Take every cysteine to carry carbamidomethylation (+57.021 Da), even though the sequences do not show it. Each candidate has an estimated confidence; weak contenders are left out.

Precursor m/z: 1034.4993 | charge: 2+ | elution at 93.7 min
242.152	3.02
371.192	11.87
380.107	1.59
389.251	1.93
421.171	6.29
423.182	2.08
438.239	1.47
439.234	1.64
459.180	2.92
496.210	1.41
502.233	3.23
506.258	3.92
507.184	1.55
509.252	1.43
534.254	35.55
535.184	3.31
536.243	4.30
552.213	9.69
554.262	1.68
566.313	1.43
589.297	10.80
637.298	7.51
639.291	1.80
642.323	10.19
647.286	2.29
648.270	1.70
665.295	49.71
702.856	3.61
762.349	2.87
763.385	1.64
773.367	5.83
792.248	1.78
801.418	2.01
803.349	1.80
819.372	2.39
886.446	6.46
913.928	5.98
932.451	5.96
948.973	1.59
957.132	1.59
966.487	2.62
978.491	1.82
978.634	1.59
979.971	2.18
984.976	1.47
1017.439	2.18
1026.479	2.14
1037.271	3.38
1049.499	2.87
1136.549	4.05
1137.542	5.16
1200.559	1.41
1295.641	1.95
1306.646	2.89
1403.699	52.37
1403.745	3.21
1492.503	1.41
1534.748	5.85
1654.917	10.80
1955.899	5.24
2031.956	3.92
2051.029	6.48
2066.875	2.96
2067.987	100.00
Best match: IQEYMPGISYIMGFYQK (99%)
Mods: none | Share of listed intensity explained: 75% | Bond coverage: 12 of 16 | Measured neutral mass: 2066.984 Da
What each peak is:
m/z 242.152: b2
m/z 371.192: b3
m/z 421.171: internal QEY
m/z 438.239: y3
m/z 506.258: a4
m/z 534.254: b4
m/z 552.213: internal QEYM
m/z 637.298: a5
m/z 642.323: y5
m/z 647.286: b5-H2O
m/z 648.270: b5-NH3
m/z 665.295: b5
m/z 762.349: b6
m/z 773.367: y6
m/z 819.372: b7
m/z 886.446: y7
m/z 913.928: y15++
m/z 932.451: b8
m/z 1049.499: y8
m/z 1136.549: y9
m/z 1295.641: b11
m/z 1306.646: y11
m/z 1403.699: y12
m/z 1534.748: y13
m/z 2067.987: precursor

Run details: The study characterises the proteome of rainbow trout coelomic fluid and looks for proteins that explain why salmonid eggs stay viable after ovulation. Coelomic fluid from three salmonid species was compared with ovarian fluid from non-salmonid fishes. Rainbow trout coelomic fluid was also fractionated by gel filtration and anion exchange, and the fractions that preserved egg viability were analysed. Proteolysis: trypsin. Analysis was carried out on timsTOF Pro.